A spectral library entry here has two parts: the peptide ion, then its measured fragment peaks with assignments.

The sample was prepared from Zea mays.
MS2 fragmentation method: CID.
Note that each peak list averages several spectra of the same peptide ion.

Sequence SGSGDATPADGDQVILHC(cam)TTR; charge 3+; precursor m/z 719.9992
[
260.084 [8] [internal SGD]
331.192 [37]
337.144 [7]
386.120 [9] [b5-H2O+]
386.233 [11]
404.133 [11] [b5+]
410.143 [10]
444.277 [9]
457.163 [11] [b6-H2O+]
475.172 [8] [b6+]
492.203 [6]
537.240 [8] [y4+]
540.196 [11]
558.206 [16] [b7-H2O+]
571.799 [7]
576.216 [12] [b7+]
581.295 [5]
584.222 [6] [internal PADGDQ]
599.306 [11]
643.827 [14]
650.319 [7] [y11++]
674.293 [16] [y5+]
683.289 [6]
707.831 [8] [y12++]
707.981 [5]
711.318 [7]
712.871 [18]
713.987 [16] [prec-H2O+++]
721.867 [27]
743.346 [8] [y13++]
787.393 [18]
788.376 [6]
791.874 [100] [y14++]
842.397 [28] [y15++]
844.440 [68]
846.385 [17]
847.388 [25]
869.437 [6]
877.916 [12] [y16++]
900.456 [11] [y7+]
915.479 [53]
935.431 [9] [y17++]
938.430 [13]
938.461 [7]
963.942 [7] [y18++]
964.441 [12] [y18++ M+1]
981.466 [9]
1010.456 [9]
1011.443 [4]
1012.489 [6]
1029.520 [81]
1094.543 [21]
1112.551 [23]
1199.620 [23]
]
Conf.: very strong

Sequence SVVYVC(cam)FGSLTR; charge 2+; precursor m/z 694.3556
[
187.104 [4] [b2+]
235.139 [4]
276.166 [1] [y2+]
280.107 [1]
286.170 [16] [b3+]
305.144 [1]
331.139 [1]
357.246 [1]
385.233 [2]
389.242 [2] [y3+]
403.227 [1]
405.216 [1]
419.131 [1]
421.235 [5] [a4+]
423.160 [2] [internal YVC(cam)]
431.222 [7] [b4-H2O+]
449.232 [16] [b4+]
470.232 [3] [y8++]
476.274 [4] [y4+]
494.233 [1]
503.280 [1]
520.307 [3] [a5+]
530.293 [4] [b5-H2O+]
531.230 [1]
533.295 [21] [y5+]
548.299 [7] [b5+]
551.762 [7] [y9++]
560.340 [2]
577.251 [1]
584.211 [1]
601.297 [5] [y10++]
617.313 [1]
647.366 [4]
680.364 [33] [y6+]
708.324 [3] [b6+]
740.462 [10]
746.432 [2]
749.374 [1]
817.410 [1]
823.368 [2] [y7-NH3+]
824.384 [1] [y7-NH3+ M+1]
837.380 [2] [b7-H2O+]
840.392 [100] [y7+]
854.498 [5]
861.447 [7]
862.462 [2]
862.470 [3]
890.356 [2]
908.357 [3]
910.352 [1]
939.458 [66] [y8+]
946.449 [2]
956.447 [1]
960.523 [3]
967.592 [1]
1007.420 [4]
1049.501 [1]
1084.509 [1] [y9-H2O+]
1085.504 [2] [y9-NH3+]
1102.521 [54] [y9+]
1120.492 [1]
1201.589 [20] [y10+]
]
Conf.: very strong

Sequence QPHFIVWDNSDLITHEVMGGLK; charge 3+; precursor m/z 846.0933
[
317.214 [3] [y3+]
398.215 [2] [internal HFI]
486.243 [5] [y9++]
523.310 [2]
525.207 [3]
542.782 [4] [y10++]
554.779 [2]
581.309 [2]
599.325 [6] [y11++]
604.340 [3] [y6+]
606.281 [2] [b5-NH3+]
614.775 [2]
629.323 [4]
652.281 [3]
661.297 [2] [b11-H2O++]
661.341 [2]
665.328 [2]
670.296 [7] [b11++]
700.872 [3]
705.367 [6] [b6-NH3+]
709.340 [3]
717.842 [3] [b12-H2O++]
718.832 [4]
722.367 [4]
726.834 [5] [b12++]
733.391 [4] [y7+]
737.672 [3]
757.373 [3] [y14++]
762.146 [3]
766.375 [5]
770.952 [2]
771.045 [18] [y20+++]
771.381 [41] [y20+++ M+1]
771.609 [3]
793.370 [3]
798.061 [3]
814.893 [2] [y15++]
834.739 [2]
839.362 [2]
840.076 [51] [prec-H2O+++]
840.411 [100] [prec-NH3+++]
847.739 [3]
847.845 [3]
847.906 [4]
870.440 [9] [y8+]
907.930 [5] [y16++]
909.949 [3]
937.547 [3]
957.453 [3] [y17++]
957.960 [5] [b16-H2O++]
971.482 [5] [y9+]
973.520 [2]
1008.488 [3]
1014.998 [2]
1028.518 [2]
1072.292 [3]
1084.561 [3] [y10+]
1088.013 [4]
1088.547 [2]
1089.045 [4]
1108.291 [3]
1156.068 [3] [y20++]
1156.560 [7] [y20++ M+1]
1434.647 [2] [b12-H2O+]
]
Conf.: very strong